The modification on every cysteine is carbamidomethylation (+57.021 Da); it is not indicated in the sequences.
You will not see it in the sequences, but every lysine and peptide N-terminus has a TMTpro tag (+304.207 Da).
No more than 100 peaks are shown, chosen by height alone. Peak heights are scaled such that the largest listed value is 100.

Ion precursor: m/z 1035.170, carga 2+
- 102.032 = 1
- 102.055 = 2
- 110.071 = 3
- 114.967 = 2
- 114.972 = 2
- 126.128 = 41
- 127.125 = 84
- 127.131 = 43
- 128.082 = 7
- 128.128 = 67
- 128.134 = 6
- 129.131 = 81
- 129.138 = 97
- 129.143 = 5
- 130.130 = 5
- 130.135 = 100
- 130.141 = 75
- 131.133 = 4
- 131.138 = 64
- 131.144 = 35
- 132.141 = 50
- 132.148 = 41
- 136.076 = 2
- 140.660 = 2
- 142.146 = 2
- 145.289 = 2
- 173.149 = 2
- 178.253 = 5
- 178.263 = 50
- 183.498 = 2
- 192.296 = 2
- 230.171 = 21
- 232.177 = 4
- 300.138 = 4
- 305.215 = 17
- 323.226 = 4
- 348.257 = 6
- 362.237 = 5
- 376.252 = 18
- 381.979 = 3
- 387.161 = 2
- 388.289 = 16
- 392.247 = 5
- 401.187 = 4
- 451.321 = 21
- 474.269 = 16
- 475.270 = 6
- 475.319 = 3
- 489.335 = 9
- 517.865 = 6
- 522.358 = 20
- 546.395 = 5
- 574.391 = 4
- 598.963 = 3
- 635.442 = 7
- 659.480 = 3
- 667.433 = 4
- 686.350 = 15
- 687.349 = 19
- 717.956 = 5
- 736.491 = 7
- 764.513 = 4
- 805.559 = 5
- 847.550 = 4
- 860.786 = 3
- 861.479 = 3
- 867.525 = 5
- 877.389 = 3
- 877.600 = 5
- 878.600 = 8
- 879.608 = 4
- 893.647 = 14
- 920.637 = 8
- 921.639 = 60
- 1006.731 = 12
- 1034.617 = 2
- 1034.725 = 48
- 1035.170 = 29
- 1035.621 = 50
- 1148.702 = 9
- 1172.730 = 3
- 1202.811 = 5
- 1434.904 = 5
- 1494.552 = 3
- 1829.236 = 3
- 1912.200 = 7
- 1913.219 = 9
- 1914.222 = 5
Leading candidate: ALKIPAMTIAK - 99%
Modifications: only the fixed ones
Molecular formula: C77[13C]21H172N16[15N]6O22S
Calculated monoisotopic mass: 2068.3264 Da
Share of listed intensity explained: 72%
Cleavages seen: 8 of 10
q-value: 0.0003
Neutral mass: 2068.325 Da
Residues the ladder does not order: I4-A6
Interpreted peaks: 130.135 -> tag reporter | 129.138 -> tag reporter | 127.125 -> tag reporter | 129.131 -> tag reporter | 130.141 -> tag reporter | 128.128 -> tag reporter | 131.138 -> tag reporter | 921.639 -> b3 | 132.141 -> tag reporter | 127.131 -> tag reporter | 132.148 -> tag reporter | 126.128 -> tag reporter | 131.144 -> tag reporter | 1035.170 -> p²⁺ | 451.321 -> y1 | 522.358 -> y2 | 376.252 -> b1 | 305.215 -> intact tag | 893.647 -> a3 | 489.335 -> b2 | 1148.702 -> y8 | 736.491 -> y4 | 635.442 -> y3 | 128.134 -> tag reporter | 348.257 -> a1 | 867.525 -> y5 | 1202.811 -> b6 | 129.143 -> tag reporter | 717.956 -> b8²⁺ | 130.130 -> tag reporter | 1434.904 -> b8 | 131.133 -> tag reporter | 847.550 -> y10²⁺ | 401.187 -> int(PAMT) | 300.138 -> int(PAM) | 667.433 -> b7²⁺ | 659.480 -> int(LKI)

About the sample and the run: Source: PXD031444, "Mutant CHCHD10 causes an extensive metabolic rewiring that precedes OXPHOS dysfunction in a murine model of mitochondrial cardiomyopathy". The specimen is from Mus musculus. Recorded for this sample: material: heart. Enzyme: trypsin. Instrument = Orbitrap Fusion Lumos; fragmentation = HCD.